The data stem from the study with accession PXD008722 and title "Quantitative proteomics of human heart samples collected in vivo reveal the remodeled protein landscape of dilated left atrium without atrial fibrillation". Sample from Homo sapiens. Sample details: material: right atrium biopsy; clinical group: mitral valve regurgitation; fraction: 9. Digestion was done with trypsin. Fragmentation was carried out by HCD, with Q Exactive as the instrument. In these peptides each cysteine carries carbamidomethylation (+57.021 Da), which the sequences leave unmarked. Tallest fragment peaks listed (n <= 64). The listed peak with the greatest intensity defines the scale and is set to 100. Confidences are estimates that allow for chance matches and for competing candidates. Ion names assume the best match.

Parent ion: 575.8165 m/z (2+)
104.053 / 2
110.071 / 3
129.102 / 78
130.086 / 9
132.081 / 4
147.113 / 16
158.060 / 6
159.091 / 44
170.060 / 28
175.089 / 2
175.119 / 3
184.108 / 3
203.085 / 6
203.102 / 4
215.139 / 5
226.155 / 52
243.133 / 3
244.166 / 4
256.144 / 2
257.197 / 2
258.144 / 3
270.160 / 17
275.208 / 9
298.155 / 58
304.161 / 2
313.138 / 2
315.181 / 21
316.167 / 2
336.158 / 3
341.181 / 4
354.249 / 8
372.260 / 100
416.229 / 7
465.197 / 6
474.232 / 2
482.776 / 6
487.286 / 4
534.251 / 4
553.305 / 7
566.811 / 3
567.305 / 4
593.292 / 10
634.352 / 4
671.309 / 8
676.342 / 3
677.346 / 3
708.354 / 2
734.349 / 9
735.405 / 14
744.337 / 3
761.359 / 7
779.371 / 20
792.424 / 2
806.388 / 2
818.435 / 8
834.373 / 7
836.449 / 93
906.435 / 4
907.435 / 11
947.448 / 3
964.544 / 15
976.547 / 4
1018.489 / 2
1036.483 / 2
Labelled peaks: y1 +K 147.113, y2 +K 275.208, y3 +P 372.260, y4 +D 487.286, y5 +F 634.352, y6 +T 735.405, y7 +T 836.449, y8 +K 964.544, y8^2 482.776, b2 +WK 315.181, b3 +T 416.229, b6 +TFD 779.371, y1-H2O 129.102, y1-NH3 130.086, y2-H2O 257.197, y3-H2O 354.249, y7-H2O 818.435, b2-NH3 298.155, b6-H2O 761.359, p-H2O^2 566.811, p-NH3^2 567.305, int. TT 203.102, int. PK 226.155, int. DPK 341.181, int. TTFD 465.197, imm. W 159.091
What it could be:
#1 WKTTFDPKK [0.99]
PTMs: none
Chemical formula: C55H83N13O14
Explained intensity: 76%
Bond coverage: 8 of 8
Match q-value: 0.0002
Species: Homo sapiens
Order not shown by the fragments: none